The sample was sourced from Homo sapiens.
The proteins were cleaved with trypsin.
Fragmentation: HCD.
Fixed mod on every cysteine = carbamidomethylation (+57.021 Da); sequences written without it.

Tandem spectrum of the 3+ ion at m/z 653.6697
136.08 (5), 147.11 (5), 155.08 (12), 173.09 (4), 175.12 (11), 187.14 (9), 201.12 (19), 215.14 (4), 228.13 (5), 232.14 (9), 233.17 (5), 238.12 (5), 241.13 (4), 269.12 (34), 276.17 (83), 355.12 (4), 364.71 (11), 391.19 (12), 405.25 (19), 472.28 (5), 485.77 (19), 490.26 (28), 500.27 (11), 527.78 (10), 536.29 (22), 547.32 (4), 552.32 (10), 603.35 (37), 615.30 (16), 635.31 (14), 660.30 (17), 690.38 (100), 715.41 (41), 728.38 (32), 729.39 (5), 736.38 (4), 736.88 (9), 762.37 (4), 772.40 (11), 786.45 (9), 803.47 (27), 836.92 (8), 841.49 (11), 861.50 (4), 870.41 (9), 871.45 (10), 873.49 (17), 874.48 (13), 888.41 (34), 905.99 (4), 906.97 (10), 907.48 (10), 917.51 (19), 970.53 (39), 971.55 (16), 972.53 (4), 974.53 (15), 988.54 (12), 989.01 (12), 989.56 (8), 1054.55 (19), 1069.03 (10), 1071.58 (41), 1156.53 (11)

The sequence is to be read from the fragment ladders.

The precursor is at m/z 653.6697, its charge is 3+, and its neutral mass is 1957.987 Da.

y-ion series, C-terminus onward, starting at 19.018 (water plus a proton):
y1 175.12: +156.10 = R
y2 276.17: +101.05 = T
y3 391.19: +115.02 = D
y4 490.26: +99.07 = V
y5 603.35: +113.09 = L/I
y6 690.38: +87.03 = S
y7 803.47: +113.09 = L/I
y8 917.51: +114.04 = N
y9 974.53: +57.02 = G
y10 1071.58: +97.05 = P
The gap from the last y ion to the whole peptide (MH+) is 887.41, which corresponds to an open gap

b series, N-terminal end first, starting from the mass of a proton (1.007):
b ion 615.30: +614.29 = an open gap
b ion 728.38: +113.08 = L/I
b ion 888.41: +160.03 = C(+57.02)
b ion 1156.53: +268.12 = an open gap

The steps fix {614.29}LCPGNLSLVDTR, where a mass stands for residues that they leave open. L is written for L/I.

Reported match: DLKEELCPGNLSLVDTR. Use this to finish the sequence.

614.29 = DLKEE (calculated 614.291)
Whole peptide: calculated 1957.978 Da, measured 1957.987.

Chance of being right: 99%
Peak assignments: {"155.08": "int(PG)", "175.12": "y1", "201.12": "a2", "228.13": "int(NL)", "269.12": "int(PGN)", "276.17": "y2", "391.19": "y3", "490.26": "y4", "500.27": "int(LKEE)", "527.78": "y10-NH3++", "536.29": "y10++", "603.35": "y5", "615.30": "b5", "635.31": "b11++", "690.38": "y6", "728.38": "b6", "803.47": "y7", "870.41": "b7-H2O", "888.41": "b7", "917.51": "y8", "974.53": "y9", "1054.55": "y10-NH3", "1071.58": "y10", "1156.53": "b10"}
Likely also present: LSHVPPPLFPSAPATLASR (3+, m/z 653.37): y5 547.32, y7 715.41, y8 786.45, b8 841.49, y10 970.53